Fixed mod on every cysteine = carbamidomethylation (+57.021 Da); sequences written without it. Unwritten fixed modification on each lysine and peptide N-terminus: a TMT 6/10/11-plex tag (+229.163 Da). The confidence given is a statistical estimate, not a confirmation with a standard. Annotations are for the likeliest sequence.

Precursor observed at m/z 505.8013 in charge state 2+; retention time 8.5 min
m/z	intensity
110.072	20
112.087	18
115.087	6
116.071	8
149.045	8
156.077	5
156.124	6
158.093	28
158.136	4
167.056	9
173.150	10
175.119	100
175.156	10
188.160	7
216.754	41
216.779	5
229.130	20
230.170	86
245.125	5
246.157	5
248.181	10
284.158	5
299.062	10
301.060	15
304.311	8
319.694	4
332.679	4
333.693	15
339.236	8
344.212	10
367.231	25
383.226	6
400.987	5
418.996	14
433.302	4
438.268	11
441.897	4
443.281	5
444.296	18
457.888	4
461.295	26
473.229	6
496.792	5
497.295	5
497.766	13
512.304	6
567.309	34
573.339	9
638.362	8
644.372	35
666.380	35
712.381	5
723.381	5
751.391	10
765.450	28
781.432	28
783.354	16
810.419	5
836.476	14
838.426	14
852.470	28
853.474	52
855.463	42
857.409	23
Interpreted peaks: 175.119 (y1); 246.157 (y2); 444.296 (y4); 573.339 (y5); 644.372 (y6); 367.231 (b1); 438.268 (b2); 567.309 (b3); 666.380 (b4); 333.693 (b4(2+)); 765.450 (b5); 383.226 (b5(2+)); 836.476 (b6); 158.093 (y1-NH3); 229.130 (y2-NH3); 339.236 (a1); 496.792 (precursor-H2O(2+)); 497.295 (precursor-NH3(2+)); 110.072 (Imm-H); 112.087 (Imm-R-NH3); 230.170 (intact tag)
Likeliest peptide: HAEVVAR (confidence 99%)
Chemical formula: C41[13C]4H76N13[15N]O12; Monoisotopic mass: 1009.5872 Da; Precursor mass error: +0.9 ppm; Explained intensity: 50%

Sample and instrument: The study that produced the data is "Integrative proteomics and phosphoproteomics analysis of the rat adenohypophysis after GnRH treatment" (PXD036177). Biological source: Rattus norvegicus. Experimental condition: material: adenohypophysis; multiplexed conditions: negative control and GnRH (gonadorelin) treated. The enzyme used for digestion was trypsin. The instrument in this experiment was Q Exactive HF; ions were fragmented by HCD.